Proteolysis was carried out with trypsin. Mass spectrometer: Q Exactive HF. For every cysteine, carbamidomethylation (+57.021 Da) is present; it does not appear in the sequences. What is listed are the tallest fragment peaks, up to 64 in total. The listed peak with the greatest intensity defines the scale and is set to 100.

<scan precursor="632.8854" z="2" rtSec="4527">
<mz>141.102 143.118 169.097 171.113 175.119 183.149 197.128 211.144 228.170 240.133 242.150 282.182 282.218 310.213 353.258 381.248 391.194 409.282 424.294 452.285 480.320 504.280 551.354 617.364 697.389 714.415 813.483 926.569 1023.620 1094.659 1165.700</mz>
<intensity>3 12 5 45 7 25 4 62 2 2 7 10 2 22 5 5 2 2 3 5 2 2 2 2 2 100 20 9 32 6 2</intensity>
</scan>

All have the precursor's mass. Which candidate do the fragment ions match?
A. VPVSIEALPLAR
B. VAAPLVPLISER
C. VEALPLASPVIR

B fits best. Per candidate, the matched b and y ions number 3 for A, 14 for B and 2 for C.

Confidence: 99%
Ions assigned: 714.42 [y6+]; 211.14 [internal-PL]; 171.11 [b2+]; 1023.62 [y9+]; 183.15 [internal-PL-CO]; 310.21 [internal-PLV]; 813.48 [y7+]; 143.12 [a2+]; 282.18 [internal-APL]; 926.57 [y8+]; 175.12 [y1+]; 242.15 [b3+]; 1094.66 [y10+]; 381.25 [internal-APLV]; 169.10 [internal-AP]; 452.29 [b5+]; 197.13 [internal-VP]; 141.10 [internal-AP-CO]; 424.29 [a5+]; 697.39 [y6-NH3+]; 617.36 [y5+]; 391.19 [y3+]; 1165.70 [y11+]; 551.35 [b6+]; 504.28 [y4+]; 240.13 [internal-AAP]